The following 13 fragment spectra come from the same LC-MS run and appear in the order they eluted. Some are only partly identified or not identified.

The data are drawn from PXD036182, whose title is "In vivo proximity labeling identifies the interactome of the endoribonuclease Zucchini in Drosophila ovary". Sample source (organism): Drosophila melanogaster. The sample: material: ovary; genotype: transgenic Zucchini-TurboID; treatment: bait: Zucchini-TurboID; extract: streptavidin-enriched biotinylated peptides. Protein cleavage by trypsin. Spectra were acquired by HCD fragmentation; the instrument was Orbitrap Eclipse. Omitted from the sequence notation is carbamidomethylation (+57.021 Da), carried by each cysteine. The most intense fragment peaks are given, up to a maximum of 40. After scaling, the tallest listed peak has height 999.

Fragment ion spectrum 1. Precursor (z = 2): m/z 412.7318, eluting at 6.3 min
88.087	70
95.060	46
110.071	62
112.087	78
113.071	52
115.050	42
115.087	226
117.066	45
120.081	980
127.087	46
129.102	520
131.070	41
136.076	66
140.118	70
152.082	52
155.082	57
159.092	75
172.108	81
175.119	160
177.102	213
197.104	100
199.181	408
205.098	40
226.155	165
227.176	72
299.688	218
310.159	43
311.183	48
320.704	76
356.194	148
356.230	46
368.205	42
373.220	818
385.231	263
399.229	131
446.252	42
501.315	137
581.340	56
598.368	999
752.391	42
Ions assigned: none made
Call: none found
Measured neutral mass: 823.449 Da

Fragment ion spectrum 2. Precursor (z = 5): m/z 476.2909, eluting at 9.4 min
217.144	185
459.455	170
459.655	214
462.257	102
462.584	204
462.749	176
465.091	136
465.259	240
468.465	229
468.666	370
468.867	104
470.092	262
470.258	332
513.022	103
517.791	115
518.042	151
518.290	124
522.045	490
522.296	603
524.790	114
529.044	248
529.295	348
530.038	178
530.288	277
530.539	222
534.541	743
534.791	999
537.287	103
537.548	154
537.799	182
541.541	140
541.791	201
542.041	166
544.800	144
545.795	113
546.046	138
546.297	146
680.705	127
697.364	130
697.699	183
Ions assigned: none made
Call: not identified
Measured neutral mass: 2376.418 Da

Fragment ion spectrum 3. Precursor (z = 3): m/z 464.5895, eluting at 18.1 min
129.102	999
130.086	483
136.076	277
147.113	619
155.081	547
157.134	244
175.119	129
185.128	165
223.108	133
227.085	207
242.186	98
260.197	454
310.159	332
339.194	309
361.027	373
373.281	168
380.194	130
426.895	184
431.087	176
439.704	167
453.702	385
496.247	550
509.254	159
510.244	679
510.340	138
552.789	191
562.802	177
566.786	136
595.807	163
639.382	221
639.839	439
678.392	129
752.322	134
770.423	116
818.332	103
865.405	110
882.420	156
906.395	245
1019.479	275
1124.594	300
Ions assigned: y1 (147.11) | y2 (260.20) | y3 (373.28) | b9 (906.40) | b10 (1019.48) | y1-H2O (129.10) | y1-NH3 (130.09) | y2-H2O (242.19) | imm(Y) (136.08)
Call: YTNDGIQGGLLIK (fair)
Measured neutral mass: 1390.747 Da

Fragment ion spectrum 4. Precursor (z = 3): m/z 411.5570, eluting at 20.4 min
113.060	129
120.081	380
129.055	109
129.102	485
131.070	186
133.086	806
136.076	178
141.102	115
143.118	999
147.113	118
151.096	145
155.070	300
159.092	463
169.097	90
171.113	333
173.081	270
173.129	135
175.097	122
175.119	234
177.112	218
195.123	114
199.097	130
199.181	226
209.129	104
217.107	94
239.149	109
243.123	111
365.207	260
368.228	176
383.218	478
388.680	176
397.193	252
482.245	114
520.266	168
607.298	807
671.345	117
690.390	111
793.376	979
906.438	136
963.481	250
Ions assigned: none made
Call: not identified
Measured neutral mass: 1231.649 Da

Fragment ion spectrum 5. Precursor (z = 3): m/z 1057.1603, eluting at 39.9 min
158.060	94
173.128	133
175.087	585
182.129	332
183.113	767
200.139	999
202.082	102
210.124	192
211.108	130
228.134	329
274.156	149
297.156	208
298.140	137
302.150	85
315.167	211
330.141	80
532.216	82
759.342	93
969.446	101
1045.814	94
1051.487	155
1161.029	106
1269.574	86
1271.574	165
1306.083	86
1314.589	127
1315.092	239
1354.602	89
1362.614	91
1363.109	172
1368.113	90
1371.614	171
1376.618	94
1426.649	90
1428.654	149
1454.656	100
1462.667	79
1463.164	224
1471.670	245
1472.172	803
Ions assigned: y3++ (210.12) | y23++ (1315.09) | y24++ (1371.61) | b3 (315.17) | y23-H2O++ (1306.08) | y24-H2O++ (1362.61) | y24-NH3++ (1363.11) | b2-H2O (183.11) | b3-H2O (297.16) | b3-NH3 (298.14) | a2 (173.13) | p-NH3+++ (1051.49)
Call: SLNILDESSTEECSMQPSKLDIGTDIMR (tentative)
Measured neutral mass: 3168.459 Da

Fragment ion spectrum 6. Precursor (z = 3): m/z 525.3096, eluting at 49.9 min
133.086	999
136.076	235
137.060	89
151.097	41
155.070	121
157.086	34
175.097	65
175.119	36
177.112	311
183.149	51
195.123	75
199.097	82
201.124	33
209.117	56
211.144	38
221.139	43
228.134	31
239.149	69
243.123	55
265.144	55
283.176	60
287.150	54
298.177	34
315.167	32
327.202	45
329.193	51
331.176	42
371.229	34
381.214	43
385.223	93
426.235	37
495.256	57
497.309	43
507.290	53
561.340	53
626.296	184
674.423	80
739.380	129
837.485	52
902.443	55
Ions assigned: y1 (175.12) | y5 (561.34) | y6 (674.42) | b3 (329.19) | b9++ (507.29)
Call: RTALTNSRLSLSVR (fair)
Measured neutral mass: 1572.907 Da

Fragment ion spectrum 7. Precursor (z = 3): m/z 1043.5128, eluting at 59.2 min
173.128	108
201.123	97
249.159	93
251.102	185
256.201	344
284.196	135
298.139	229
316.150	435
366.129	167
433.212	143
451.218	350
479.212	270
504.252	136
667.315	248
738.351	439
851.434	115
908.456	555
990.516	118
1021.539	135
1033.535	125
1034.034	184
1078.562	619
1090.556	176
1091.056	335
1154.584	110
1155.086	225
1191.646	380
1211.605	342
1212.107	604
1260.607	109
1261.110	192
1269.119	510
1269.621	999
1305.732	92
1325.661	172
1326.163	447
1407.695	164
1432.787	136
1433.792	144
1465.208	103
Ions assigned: none made
Call: unknown
Measured neutral mass: 3127.517 Da

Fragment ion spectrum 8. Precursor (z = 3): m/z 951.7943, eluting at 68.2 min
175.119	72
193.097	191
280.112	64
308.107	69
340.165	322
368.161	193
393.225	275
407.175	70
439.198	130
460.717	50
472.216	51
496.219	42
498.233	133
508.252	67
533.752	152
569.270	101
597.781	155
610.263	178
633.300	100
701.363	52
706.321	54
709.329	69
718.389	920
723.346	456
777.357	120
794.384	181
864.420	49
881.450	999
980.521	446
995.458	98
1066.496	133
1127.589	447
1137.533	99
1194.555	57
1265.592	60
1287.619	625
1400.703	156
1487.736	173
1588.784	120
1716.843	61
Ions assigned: none made
Call: no reliable match
Measured neutral mass: 2852.361 Da

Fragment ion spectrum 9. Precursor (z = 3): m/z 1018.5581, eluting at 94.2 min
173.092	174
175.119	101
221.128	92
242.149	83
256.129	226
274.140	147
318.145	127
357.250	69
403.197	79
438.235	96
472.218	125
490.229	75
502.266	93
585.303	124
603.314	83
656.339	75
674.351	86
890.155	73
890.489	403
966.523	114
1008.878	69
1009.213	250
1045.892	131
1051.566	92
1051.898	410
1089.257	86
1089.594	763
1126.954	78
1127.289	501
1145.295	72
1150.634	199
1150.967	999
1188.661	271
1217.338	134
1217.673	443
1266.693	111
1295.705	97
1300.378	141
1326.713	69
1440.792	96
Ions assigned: y3 (357.25)
Call: LLGQQSIQHGNEPLVWELAALVAQTPLK (speculative)
Measured neutral mass: 3052.652 Da

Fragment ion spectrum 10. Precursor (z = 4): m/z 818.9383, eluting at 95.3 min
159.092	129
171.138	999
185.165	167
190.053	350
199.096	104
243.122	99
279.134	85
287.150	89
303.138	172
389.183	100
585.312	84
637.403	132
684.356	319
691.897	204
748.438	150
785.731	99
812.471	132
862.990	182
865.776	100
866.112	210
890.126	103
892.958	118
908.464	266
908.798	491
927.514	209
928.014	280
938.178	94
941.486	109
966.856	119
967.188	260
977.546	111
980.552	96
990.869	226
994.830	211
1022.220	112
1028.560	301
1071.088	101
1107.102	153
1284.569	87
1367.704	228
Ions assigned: none made
Call: not identified
Measured neutral mass: 3271.724 Da

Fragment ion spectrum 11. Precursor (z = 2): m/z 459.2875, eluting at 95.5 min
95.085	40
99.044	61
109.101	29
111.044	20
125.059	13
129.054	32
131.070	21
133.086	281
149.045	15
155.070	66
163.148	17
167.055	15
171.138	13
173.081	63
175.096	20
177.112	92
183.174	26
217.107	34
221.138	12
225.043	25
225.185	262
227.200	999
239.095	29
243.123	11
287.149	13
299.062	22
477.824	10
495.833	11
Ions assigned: none made
Call: unassigned
Measured neutral mass: 916.560 Da

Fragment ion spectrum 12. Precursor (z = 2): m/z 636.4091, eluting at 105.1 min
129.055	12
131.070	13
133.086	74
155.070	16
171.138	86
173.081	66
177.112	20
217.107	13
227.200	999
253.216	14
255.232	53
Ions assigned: none made
Call: no peptide assigned
Measured neutral mass: 1270.804 Da

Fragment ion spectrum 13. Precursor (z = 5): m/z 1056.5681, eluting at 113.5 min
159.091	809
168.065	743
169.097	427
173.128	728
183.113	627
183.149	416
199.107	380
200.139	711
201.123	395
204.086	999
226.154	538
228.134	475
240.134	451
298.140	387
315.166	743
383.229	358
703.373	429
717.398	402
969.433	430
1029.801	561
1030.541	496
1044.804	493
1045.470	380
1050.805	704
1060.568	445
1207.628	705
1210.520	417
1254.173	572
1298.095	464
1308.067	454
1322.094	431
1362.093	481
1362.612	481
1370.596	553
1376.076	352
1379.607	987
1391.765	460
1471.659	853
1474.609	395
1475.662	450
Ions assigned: none made
Call: not identified
Measured neutral mass: 5277.804 Da